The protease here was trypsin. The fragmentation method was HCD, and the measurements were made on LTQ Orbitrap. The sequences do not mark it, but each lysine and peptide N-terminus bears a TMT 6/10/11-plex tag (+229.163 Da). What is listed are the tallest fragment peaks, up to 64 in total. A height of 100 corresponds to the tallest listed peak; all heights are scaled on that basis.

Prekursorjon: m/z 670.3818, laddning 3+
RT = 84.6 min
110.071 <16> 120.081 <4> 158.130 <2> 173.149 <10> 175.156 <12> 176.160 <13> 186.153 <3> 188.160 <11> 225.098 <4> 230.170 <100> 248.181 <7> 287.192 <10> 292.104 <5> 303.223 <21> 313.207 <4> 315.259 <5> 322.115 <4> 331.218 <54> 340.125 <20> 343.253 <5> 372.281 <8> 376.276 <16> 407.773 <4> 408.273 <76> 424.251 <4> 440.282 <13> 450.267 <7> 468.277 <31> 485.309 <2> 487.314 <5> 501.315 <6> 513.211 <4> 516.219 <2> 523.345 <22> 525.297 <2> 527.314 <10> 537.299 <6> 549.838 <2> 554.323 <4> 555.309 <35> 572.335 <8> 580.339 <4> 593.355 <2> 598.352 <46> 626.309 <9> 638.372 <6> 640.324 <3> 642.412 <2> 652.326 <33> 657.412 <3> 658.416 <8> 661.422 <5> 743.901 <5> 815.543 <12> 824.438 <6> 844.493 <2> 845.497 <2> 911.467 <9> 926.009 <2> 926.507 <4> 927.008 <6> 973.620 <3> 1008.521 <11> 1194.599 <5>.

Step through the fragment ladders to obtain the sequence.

The precursor at m/z 670.3818, charge 3+, has a neutral mass of 2008.124 Da.

y series read C-terminus first; origin at water plus a proton (19.018):
y1 376.276: +357.258 = K(+229.16)
y2 523.345: +147.069 = F
y3 638.372: +115.027 = D
y ion 824.438: +186.066 = a gap consistent with W, or A + D, or E + G
y ion 911.467: +87.029 = S
y ion 1008.521: +97.054 = P
y ion 1194.599: +186.078 = W
Step from the last y ion to MH+: 814.53 = unidentified residues

b ions read from the N-terminal end; the starting point is a proton (1.007):
b1 343.253: +342.246 = L/I with the terminal +229.16
b3 815.543: +472.290 = a gap consistent with D + K(+229.16)

Putting the steps together: L(472.290 Da)WPS(186.066 Da)DFK. This is not a full sequence. Any L could be I.

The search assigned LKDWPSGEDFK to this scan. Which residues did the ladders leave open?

472.290 Da is K[TMT6plex]D, whose residues add up to 472.285.
186.066 Da is GE, whose residues add up to 186.064.
Total: 2008.124 Da calculated, 2008.124 Da from the precursor.

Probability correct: 0.99
Matched peaks:
230.170 cleaved tag
408.273 b3²⁺
523.345 y2
376.276 y1
815.543 b3
1008.521 y7
911.467 y6
824.438 y5
501.315 b4²⁺
638.372 y3
343.253 b1
743.901 b9²⁺
1194.599 y8
315.259 a1
120.081 imm F
593.355 b6²⁺
549.838 b5²⁺